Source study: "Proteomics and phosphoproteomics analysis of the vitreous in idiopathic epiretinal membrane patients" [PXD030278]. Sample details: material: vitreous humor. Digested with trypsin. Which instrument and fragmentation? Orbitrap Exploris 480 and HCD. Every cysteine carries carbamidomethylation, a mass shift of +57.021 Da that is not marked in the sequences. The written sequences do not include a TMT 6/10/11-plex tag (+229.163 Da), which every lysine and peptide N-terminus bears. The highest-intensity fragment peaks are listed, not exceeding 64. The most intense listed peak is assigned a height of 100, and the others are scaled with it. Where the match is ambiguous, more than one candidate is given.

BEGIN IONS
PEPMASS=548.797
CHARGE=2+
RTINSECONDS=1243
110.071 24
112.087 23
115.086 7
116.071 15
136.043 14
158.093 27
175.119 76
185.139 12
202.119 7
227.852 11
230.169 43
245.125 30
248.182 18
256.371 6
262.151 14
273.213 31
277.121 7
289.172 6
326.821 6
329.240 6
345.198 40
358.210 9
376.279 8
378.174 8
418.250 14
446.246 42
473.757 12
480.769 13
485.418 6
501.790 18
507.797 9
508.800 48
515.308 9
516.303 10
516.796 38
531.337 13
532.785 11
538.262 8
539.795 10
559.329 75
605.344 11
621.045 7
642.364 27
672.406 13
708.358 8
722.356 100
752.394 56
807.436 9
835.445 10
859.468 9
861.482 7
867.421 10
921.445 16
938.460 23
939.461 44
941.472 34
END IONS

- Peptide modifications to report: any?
  Yes, the peptide bears dioxidation on M4.

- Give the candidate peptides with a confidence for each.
  DTLM[+31.9898]ISR
Match confidence: 90%

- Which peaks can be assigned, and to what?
  175.12  y1
262.15  y2
538.26  y4
752.39  y6
345.20  b1
446.25  b2
559.33  b3
722.36  b4
835.45  b5
158.09  y1-NH3
245.13  y2-NH3
358.21  y3-NH3
418.25  a2
531.34  a3
539.80  prec-H2O^2
277.12  int(LM[+31.9898])
112.09  imm R-NH3
230.17  cleaved tag

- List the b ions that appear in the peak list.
  b1, b2, b3, b4 and b5.